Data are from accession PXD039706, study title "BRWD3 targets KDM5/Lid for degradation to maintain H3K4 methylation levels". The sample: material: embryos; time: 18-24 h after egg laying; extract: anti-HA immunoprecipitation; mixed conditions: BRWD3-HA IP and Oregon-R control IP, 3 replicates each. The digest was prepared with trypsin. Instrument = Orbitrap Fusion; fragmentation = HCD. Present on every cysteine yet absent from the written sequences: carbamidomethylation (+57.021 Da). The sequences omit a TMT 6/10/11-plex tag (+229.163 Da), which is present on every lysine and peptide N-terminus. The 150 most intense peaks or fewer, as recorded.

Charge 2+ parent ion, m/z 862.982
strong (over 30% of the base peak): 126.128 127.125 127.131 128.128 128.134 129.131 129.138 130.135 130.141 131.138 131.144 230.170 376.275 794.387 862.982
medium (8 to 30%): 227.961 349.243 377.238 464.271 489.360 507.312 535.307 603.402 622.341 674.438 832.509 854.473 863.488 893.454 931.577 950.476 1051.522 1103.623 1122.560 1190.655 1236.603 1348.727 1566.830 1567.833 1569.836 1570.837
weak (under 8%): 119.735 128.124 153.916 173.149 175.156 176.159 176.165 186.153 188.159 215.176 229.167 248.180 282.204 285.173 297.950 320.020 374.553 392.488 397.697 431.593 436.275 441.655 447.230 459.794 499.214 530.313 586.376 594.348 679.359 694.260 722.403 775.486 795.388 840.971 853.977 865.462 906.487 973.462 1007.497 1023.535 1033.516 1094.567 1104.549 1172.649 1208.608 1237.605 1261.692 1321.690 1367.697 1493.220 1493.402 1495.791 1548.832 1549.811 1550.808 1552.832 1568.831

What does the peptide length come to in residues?
The peptide has 13 residues.

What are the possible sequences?
FSASGDVGTANIK - secure, 99%

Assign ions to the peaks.
126.128 -> tag reporter, 127.125 -> tag reporter, 127.131 -> tag reporter, 128.124 -> tag reporter, 128.128 -> tag reporter, 128.134 -> tag reporter, 129.131 -> tag reporter, 129.138 -> tag reporter, 130.135 -> tag reporter, 130.141 -> tag reporter, 131.138 -> tag reporter, 131.144 -> tag reporter, 230.170 -> intact tag, 349.243 -> a1, 376.275 -> y1, 377.238 -> b1, 436.275 -> a2, 464.271 -> b2, 489.360 -> y2, 507.312 -> a3, 535.307 -> b3, 586.376 -> y3-NH3, 594.348 -> a4, 603.402 -> y3, 622.341 -> b4, 674.438 -> y4, 679.359 -> b5, 775.486 -> y5, 794.387 -> b6, 795.388 -> b6 isotope, 832.509 -> y6, 853.977 -> p-H2O++, 854.473 -> p-H2O++ isotope, 862.982 -> p++, 863.488 -> p++ isotope, 865.462 -> a7, 893.454 -> b7, 931.577 -> y7, 950.476 -> b8, 1023.535 -> a9, 1033.516 -> b9-H2O, 1051.522 -> b9, 1094.567 -> a10, 1103.623 -> y9, 1104.549 -> b10-H2O, 1122.560 -> b10, 1172.649 -> y10-H2O, 1190.655 -> y10, 1208.608 -> a11, 1236.603 -> b11, 1237.605 -> b11 isotope, 1261.692 -> y11, 1348.727 -> y12

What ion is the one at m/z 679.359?
The signal at m/z 679.359 is annotated b5: the first 5 residues (FSASG), charge 1+.

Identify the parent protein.
Proliferating cell nuclear antigen (PCNA, P17917), residues 169 to 181.

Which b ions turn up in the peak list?
b1, b2, b3, b4, b5, b6, b7, b8, b9, b10 and b11.